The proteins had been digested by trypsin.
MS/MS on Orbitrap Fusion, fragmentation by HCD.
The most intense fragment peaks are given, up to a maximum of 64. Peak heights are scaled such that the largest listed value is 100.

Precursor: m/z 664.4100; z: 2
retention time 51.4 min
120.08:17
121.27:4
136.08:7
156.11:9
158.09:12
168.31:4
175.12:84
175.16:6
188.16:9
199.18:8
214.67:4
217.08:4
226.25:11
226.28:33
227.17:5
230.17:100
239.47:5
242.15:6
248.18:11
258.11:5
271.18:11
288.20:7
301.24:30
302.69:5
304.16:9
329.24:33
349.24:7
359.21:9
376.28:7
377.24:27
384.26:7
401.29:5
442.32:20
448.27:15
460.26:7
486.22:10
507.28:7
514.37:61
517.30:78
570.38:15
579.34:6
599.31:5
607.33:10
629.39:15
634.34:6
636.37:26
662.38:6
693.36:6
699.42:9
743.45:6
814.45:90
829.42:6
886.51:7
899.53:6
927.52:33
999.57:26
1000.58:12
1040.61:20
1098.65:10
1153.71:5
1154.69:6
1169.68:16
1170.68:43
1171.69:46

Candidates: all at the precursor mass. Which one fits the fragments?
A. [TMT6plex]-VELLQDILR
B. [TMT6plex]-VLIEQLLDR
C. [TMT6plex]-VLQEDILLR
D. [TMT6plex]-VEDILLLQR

The answer is C, [TMT6plex]-VLQEDILLR.

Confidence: secure, 99%
Marked peaks:
mz,ion
175.12,y1 +R
288.20,y2 +L
401.29,y3 +L
514.37,y4 +I
629.39,y5 +D
886.51,y7 +QE
999.57,y8 +L
329.24,b1 +[TMT6plex]-V
442.32,b2 +L
570.38,b3 +Q
699.42,b4 +E
814.45,b5 +D
927.52,b6 +I
1040.61,b7 +L
1153.71,b8 +L
158.09,y1-17
271.18,y2-17
384.26,y3-17
301.24,a1
199.18,int IL-28
227.17,int IL
242.15,int LQ
486.22,int LQED
230.17,cleaved tag